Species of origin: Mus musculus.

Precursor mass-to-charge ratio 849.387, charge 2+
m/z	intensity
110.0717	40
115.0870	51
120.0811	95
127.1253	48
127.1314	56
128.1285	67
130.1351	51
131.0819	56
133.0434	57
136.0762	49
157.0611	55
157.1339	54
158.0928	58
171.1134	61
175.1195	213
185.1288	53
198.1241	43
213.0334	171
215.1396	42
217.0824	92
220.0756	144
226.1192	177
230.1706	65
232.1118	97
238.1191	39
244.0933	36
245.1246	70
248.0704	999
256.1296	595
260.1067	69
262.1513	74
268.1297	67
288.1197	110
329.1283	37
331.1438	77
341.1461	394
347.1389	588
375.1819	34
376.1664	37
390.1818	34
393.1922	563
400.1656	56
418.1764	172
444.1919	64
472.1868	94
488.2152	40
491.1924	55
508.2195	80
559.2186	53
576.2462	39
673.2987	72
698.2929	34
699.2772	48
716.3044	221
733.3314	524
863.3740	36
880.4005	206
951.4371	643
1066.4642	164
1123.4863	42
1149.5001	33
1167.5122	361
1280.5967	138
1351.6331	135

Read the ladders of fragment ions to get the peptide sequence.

The precursor at m/z 849.387 with charge 2+ has a neutral mass of 1696.759 Da.

With water plus a proton (19.018) as the starting point, the y ladder from the C-terminus reads:
y1 175.1195: +156.1017 = R
y2 262.1513: +87.0318 = S
y3 393.1922: +131.0409 = M
y4 508.2195: +115.0273 = a gap consistent with D
y6 733.3314: +225.1119 = possibly P + Q
y7 880.4005: +147.0691 = F
y8 951.4371: +71.0366 = A
y9 1066.4642: +115.0271 = D
y10 1167.5122: +101.0480 = T
y11 1280.5967: +113.0845 = L/I
y12 1351.6331: +71.0364 = A
From the last y ion to the whole peptide (MH+): 346.13 = a gap, left open

b ions read from the N-terminal end; the starting point is a proton (1.007):
b2 248.0704: +247.0631 = possibly C(+57.02) + S
b3 347.1389: +99.0685 = V
b4 418.1764: +71.0375 = A

So far the sequence reads {247.0631}VALTDAF{225.1119}{115.0273}MSR, with masses in place of the unread parts. Read L as L or I.

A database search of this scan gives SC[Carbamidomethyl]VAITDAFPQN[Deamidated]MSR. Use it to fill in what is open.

247.0631 = SC[Carbamidomethyl] (calculated 247.063)
225.1119 = PQ (calculated 225.111)
115.0273 = N[Deamidated] (calculated 115.027)
Peptide mass: 1696.755 Da (calculated).

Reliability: 0.99
Annotation: 175.1195 = y1+; 262.1513 = y2+; 393.1922 = y3+; 508.2195 = y4+; 733.3314 = y6+; 880.4005 = y7+; 951.4371 = y8+; 1066.4642 = y9+; 1167.5122 = y10+; 1280.5967 = y11+; 1351.6331 = y12+; 248.0704 = b2+; 347.1389 = b3+; 418.1764 = b4+; 158.0928 = y1-NH3+; 245.1246 = y2-NH3+; 375.1819 = y3-H2O+; 376.1664 = y3-NH3+; 491.1924 = y4-NH3+; 716.3044 = y6-NH3+; 863.3740 = y7-NH3+; 1149.5001 = y10-H2O+; 329.1283 = b3-H2O+; 400.1656 = b4-H2O+; 220.0756 = a2+; 390.1818 = a4+; 157.1339 = AI-CO internal; 171.1134 = VA internal; 185.1288 = AI internal; 198.1241 = PQ-CO internal; 215.1396 = IT internal; 217.0824 = TD internal; 226.1192 = PQ internal; 232.1118 = C[Carbamidomethyl]V-CO internal; 244.0933 = QN[Deamidated] internal; 260.1067 = C[Carbamidomethyl]V internal; 288.1197 = TDA internal; 331.1438 = C[Carbamidomethyl]VA internal; 341.1461 = PQN[Deamidated] internal; 472.1868 = PQN[Deamidated]M internal; 488.2152 = FPQN[Deamidated] internal; 559.2186 = PQN[Deamidated]MS internal; 120.0811 = imm(F); 133.0434 = imm(C(cam))